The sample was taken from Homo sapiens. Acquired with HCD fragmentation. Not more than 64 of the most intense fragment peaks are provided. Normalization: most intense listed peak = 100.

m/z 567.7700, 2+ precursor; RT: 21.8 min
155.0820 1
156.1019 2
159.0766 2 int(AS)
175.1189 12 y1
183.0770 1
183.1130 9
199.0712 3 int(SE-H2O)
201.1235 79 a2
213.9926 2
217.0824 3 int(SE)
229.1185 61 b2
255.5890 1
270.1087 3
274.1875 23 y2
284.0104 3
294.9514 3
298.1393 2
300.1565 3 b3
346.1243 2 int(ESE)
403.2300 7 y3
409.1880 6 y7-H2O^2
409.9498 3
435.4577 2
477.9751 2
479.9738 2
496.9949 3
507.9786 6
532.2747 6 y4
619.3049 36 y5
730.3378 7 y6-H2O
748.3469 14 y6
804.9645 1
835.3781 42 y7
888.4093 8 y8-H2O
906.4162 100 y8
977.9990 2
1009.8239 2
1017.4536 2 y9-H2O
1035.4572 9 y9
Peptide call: VEASESEEVR - confident
Monoisotopic mass: 1133.5200 Da
From protein: Calpain small subunit 2 (CAPNS2, Q96L46)
Taxon: Homo sapiens
Order taken from the database: none